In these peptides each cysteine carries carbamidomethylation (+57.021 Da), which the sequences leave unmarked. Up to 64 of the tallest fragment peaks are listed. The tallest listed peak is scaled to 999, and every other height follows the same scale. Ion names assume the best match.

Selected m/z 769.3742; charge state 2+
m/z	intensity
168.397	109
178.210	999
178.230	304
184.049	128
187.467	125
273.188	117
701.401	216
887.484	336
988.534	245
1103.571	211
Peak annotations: 701.40 [y5], 887.48 [y6], 988.53 [y7], 1103.57 [y8]
ID: AESFDTWANK(+114.04)VR, probability 90%
Modifications: a diglycine remnant of ubiquitin on K10
Elemental formula: C67H100N20O22
Calculated mass: 1536.7321 Da
Intensity explained: 36%
Bonds covered: 4 of 11
Neutral mass: 1536.734 Da
Residues whose order the peaks leave open: A1-F4, A8-R12

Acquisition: The material is from Homo sapiens. Sample details: strain: HEK293T; material: cells; genotype: mysterin RING finger mutant (H4014N) overexpression; extract: K-ε-GG ubiquitin remnant peptide enrichment. Proteolytic enzyme: trypsin. Instrument used: Orbitrap Fusion Lumos. Fragmentation used: HCD.